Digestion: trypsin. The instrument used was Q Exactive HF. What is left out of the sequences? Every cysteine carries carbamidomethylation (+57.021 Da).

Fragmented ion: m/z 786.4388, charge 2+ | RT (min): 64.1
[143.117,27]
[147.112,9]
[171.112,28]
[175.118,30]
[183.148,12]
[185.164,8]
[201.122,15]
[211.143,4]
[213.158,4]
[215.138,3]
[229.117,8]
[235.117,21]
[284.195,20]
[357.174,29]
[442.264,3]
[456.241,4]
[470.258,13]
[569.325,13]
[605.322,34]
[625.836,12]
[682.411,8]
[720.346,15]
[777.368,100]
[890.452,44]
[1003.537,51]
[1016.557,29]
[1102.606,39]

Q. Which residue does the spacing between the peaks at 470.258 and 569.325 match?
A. For a gap of 99.067, the match is valine (V), with residue mass 99.068.

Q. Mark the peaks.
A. 175.12 y1 | 605.32 y5 | 720.35 y6 | 777.37 y7 | 890.45 y8 | 1003.54 y9 | 1102.61 y10 | 171.11 b2 | 357.17 b4 | 470.26 b5 | 569.33 b6 | 682.41 b7 | 143.12 a2 | 442.26 a5 | 185.16 int. LV-CO | 201.12 int. TV | 213.16 int. LV | 229.12 int. DL | 284.20 int. LLG

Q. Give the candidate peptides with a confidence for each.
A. GIADLVLLGDETTVR
Confidence: 99%
Other contenders: none